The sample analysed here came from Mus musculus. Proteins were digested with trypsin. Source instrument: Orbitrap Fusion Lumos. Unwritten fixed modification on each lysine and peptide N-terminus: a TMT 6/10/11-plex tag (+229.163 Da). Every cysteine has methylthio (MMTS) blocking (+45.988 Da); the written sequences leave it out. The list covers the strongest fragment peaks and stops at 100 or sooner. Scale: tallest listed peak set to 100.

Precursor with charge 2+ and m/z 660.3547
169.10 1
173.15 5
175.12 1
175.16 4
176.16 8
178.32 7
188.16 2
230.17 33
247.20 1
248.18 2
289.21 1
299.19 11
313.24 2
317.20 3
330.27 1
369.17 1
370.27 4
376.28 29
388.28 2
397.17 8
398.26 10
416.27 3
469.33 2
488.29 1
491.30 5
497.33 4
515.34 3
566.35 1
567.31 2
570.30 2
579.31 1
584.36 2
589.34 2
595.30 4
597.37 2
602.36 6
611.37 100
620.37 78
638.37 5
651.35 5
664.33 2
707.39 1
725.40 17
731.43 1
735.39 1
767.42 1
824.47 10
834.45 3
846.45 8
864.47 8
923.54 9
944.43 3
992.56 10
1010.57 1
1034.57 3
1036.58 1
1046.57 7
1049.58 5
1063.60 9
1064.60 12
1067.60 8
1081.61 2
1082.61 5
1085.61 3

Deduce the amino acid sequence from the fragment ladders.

The precursor ion at m/z 660.3547 carries charge 2+, so its neutral mass is 1318.695 Da.

y series, reading in from the C-terminus, initial value water plus a proton (19.018):
y1 376.28: +357.26 = K(+229.16)
y2 491.30: +115.02 = D
y3 638.37: +147.07 = F
y4 725.40: +87.03 = S
y5 824.47: +99.07 = V
y6 923.54: +99.07 = V
From the last y ion to the whole peptide (MH+): 396.16 = S(+79.97) with the terminal +229.16

b series, read from the N-terminus, starting from a proton (1.007):
b1 397.17: +396.16 = S(+79.97) with the terminal +229.16
b3 595.30: +198.13 = tentatively V + V
b 944.43: +349.13 = possibly W + Y (order not shown)
From the last b ion to the whole peptide (MH+ - H2O): 357.26 = K(+229.16)

The matched peptide reads S[Phospho]VVSFDK and has a calculated mass of 1318.694 Da.

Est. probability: 0.99
Peak identities: prec-98^2 at 611.37; cleaved tag at 230.17; y1 at 376.28; y4 at 725.40; b2-98 at 398.26; y5 at 824.47; y6 at 923.54; b6-98 at 846.45; b1 at 397.17; prec-18^2 at 651.35; y3 at 638.37; y2 at 491.30; b3 at 595.30; b3-98 at 497.33; b6 at 944.43; b4-98 at 584.36; a3 at 567.31; b4-18 at 664.33; b5-98 at 731.43; y4-18 at 707.39; a1 at 369.17